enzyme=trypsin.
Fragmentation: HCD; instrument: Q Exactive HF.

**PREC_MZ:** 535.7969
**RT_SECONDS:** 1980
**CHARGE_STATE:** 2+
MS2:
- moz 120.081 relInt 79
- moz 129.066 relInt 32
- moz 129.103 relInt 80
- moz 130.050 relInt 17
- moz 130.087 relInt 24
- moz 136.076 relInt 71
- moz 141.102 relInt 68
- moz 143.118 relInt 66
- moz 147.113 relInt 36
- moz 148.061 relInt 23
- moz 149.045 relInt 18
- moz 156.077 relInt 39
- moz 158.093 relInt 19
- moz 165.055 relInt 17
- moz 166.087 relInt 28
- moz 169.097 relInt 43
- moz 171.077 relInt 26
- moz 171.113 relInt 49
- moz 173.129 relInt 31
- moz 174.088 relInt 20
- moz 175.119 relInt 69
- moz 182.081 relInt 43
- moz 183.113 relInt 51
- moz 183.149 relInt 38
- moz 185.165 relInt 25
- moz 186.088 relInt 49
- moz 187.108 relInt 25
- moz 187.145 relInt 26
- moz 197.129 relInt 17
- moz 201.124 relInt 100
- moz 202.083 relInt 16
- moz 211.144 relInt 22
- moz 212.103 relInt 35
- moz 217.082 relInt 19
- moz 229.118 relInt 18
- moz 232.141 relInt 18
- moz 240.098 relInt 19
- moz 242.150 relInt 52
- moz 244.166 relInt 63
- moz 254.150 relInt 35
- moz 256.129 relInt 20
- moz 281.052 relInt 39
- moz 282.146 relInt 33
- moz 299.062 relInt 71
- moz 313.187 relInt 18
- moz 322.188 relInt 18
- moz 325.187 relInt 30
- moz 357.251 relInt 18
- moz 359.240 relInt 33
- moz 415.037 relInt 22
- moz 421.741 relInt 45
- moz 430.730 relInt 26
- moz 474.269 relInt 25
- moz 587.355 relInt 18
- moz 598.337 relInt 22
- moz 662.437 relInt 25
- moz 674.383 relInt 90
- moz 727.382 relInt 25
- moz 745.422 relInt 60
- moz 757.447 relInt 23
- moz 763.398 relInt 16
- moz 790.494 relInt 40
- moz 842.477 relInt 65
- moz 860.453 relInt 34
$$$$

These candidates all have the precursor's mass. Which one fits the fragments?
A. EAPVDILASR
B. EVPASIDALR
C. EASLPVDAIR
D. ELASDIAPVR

B - EVPASIDALR. b and y ions with a match: 2 for A, 9 for B, 3 for C and 1 for D.

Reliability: 99%
Identified fragments:
175.119  y1
359.240  y3
474.269  y4
587.355  y5
674.383  y6
745.422  y7
842.477  y8
421.741  y8^2+
229.118  b2
158.093  y1-NH3
201.124  a2
256.129  internal PAS